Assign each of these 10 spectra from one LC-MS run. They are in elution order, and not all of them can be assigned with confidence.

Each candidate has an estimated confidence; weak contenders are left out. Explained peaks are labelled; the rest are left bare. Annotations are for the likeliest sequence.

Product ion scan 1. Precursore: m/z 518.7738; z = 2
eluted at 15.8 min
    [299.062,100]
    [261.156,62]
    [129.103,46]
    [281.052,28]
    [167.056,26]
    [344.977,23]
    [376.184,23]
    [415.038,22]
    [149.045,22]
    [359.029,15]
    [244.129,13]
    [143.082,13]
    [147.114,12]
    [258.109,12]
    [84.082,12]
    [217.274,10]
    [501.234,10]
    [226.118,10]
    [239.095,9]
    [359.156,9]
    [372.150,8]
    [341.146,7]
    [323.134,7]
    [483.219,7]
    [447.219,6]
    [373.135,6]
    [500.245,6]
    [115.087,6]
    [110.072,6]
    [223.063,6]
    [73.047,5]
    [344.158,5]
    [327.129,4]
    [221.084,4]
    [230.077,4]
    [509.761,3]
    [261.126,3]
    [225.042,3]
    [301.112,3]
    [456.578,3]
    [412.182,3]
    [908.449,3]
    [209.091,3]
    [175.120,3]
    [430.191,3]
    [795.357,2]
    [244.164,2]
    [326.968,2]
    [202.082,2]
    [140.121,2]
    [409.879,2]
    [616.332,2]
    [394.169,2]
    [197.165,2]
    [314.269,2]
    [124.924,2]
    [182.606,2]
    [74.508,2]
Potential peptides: no confident match

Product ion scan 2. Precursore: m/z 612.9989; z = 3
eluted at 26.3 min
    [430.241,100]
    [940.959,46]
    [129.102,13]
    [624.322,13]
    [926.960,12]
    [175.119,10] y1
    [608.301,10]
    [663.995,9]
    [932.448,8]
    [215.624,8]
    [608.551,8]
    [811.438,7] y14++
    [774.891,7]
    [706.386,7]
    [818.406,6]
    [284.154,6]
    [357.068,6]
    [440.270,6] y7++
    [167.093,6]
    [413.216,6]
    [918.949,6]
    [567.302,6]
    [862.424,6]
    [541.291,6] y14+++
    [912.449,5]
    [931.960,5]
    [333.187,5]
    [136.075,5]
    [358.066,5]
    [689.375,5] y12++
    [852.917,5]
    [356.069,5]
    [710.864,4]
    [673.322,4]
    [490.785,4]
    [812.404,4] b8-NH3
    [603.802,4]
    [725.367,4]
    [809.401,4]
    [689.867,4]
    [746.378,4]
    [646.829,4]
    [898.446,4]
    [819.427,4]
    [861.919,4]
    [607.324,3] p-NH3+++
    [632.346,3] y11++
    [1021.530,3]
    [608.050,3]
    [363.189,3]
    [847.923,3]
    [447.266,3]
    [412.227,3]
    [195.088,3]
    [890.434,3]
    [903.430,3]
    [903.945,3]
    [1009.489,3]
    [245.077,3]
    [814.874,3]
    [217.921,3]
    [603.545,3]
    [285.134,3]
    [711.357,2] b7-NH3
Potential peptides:
1) KSPFNGPTEPRPPTRR: 0.90
Mods: none

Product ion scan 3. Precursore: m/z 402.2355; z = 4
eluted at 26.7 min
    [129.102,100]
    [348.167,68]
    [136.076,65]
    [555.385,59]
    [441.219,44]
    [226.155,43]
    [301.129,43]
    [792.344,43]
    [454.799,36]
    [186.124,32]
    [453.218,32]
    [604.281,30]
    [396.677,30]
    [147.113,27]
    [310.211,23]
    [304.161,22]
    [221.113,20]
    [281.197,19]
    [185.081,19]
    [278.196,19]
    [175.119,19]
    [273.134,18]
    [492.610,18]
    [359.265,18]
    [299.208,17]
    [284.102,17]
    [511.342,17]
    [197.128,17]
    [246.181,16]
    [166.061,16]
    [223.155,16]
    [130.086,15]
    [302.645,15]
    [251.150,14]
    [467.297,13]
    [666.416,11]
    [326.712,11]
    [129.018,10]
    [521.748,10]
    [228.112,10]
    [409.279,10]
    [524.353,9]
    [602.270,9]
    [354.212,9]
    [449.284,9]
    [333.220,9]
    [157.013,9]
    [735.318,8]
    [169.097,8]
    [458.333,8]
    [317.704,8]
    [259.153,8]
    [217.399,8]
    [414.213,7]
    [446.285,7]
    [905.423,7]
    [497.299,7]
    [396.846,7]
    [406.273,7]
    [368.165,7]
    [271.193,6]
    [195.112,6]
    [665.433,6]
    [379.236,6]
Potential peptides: not identified

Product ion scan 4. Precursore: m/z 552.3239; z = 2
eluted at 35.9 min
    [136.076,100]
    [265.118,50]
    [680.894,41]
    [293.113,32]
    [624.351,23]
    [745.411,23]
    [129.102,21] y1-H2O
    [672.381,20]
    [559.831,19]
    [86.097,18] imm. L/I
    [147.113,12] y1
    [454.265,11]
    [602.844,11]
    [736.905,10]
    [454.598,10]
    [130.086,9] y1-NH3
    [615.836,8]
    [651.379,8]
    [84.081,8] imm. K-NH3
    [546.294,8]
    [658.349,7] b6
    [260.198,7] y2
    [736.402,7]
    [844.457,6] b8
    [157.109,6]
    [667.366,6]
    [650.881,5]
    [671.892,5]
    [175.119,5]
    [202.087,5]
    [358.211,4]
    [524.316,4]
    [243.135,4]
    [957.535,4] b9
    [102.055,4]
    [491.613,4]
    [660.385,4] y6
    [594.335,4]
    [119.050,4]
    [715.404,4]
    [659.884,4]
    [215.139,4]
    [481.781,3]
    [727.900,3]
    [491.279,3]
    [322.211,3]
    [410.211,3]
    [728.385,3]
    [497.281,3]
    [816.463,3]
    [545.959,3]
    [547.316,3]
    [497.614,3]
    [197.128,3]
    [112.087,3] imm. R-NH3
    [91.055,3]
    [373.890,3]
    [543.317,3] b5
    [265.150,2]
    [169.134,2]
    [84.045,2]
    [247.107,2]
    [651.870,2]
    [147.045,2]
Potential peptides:
1) RLSSVDSVLK: 0.75

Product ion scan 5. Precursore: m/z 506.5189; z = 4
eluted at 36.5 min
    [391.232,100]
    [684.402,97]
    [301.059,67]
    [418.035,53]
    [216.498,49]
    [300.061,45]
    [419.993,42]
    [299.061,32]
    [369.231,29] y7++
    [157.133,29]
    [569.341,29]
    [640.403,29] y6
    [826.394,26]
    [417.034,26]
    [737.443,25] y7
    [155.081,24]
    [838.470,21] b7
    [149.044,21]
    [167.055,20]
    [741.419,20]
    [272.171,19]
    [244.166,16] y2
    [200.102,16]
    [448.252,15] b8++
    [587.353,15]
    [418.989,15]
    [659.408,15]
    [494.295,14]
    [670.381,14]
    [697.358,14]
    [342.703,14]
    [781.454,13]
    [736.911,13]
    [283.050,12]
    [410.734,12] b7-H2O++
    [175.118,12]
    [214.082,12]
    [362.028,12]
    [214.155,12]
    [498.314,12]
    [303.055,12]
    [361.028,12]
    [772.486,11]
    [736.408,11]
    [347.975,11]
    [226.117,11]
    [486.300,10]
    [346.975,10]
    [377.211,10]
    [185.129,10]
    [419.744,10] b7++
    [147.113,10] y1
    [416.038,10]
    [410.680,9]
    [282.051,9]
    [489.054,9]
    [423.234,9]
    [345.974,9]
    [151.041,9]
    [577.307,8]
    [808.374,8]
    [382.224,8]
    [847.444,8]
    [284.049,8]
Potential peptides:
1) KLKPQENGM(ox)EDPPVSLPK: 0.90
Mods: oxidation on M9

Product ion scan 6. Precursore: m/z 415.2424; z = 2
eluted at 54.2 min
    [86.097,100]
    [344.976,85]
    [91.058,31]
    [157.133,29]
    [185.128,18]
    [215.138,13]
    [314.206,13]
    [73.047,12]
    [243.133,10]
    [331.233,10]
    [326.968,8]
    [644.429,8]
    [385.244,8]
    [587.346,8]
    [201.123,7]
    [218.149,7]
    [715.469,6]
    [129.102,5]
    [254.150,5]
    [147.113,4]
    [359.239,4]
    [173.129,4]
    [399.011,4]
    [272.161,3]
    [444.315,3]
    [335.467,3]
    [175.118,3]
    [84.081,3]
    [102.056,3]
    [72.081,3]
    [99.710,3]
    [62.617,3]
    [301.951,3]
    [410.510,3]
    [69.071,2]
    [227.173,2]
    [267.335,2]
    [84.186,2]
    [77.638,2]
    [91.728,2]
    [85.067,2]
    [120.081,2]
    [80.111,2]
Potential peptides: no reliable match
Seems to contain ions of: IASLLLAK (2+), giving y1 147.113, b2 185.128, y2 218.149, b3 272.161, y3 331.233, b4 385.244, y4 444.315, y7 715.469

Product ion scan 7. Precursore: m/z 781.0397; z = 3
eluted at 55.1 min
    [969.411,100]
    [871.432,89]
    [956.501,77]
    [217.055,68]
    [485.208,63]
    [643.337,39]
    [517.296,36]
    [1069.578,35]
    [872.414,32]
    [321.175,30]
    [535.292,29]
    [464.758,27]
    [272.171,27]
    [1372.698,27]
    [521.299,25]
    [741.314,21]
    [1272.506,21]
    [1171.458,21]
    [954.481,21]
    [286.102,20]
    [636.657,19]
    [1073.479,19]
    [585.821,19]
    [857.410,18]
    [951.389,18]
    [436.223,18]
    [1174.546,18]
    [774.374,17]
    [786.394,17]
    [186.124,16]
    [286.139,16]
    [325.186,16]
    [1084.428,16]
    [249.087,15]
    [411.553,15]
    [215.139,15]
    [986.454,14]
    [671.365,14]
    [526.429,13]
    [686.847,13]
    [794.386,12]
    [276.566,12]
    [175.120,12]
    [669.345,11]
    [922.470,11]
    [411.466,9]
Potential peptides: not identified

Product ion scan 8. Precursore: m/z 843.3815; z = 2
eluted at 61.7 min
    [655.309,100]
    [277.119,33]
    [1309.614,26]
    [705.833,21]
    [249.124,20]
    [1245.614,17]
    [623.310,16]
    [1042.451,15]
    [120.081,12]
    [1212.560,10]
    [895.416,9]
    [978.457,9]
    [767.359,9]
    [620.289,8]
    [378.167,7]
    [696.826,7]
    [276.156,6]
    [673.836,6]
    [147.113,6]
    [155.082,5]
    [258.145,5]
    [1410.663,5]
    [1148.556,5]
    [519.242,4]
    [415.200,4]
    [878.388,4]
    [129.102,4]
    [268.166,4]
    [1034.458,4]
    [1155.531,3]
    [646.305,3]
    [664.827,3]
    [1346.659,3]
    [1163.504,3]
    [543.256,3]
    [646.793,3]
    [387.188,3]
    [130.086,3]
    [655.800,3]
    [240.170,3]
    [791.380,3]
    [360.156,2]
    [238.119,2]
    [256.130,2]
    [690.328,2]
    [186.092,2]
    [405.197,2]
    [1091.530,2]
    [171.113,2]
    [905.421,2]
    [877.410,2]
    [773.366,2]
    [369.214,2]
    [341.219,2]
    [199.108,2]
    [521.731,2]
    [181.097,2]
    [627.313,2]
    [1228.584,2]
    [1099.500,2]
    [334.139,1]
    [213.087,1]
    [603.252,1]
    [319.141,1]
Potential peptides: unassigned
Seems to contain ions of: FETPGIM(ox)QFTNEEK (2+), giving y1 147.113, y2 276.156, b2 277.119, b3 378.167, y3 405.197, y4 519.242, y5 620.289, y6 767.359, y7 895.416, y8 1042.451, y9 1155.531, y10 1212.560, y11 1309.614, y12 1410.663

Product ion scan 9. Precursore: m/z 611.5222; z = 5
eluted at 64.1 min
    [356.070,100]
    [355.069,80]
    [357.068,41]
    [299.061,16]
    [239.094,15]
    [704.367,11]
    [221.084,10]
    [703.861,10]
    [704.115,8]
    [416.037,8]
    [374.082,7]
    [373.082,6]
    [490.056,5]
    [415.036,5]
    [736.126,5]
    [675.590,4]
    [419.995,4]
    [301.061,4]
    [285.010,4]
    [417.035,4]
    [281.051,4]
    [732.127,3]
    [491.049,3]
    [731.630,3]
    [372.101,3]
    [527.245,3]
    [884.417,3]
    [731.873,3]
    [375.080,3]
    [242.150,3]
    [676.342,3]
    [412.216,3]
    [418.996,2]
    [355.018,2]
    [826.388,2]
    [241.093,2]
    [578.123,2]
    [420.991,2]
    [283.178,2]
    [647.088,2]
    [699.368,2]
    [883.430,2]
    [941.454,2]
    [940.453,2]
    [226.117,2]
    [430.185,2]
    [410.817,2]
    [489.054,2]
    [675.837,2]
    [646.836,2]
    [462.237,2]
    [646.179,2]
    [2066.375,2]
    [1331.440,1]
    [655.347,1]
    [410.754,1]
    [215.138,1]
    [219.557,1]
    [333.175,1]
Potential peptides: unassigned

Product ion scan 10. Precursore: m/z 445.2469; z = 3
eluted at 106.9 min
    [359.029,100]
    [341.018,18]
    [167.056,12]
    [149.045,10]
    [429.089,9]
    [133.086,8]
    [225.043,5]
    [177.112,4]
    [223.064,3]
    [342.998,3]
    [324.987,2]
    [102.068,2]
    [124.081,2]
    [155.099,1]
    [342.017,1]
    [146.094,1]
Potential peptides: no confident match

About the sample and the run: Material from Mus musculus was analysed. Sample conditions: strain: NRAS-mutated mouse melanoma cells; material: cultured melanoma cells; medium: HAM F-12 with 10% fetal bovine serum; extract: anti-ARAF immunoprecipitation, on-bead tryptic digest. The proteins underwent trypsin digestion. Spectra were recorded on Q Exactive HF-X using HCD fragmentation.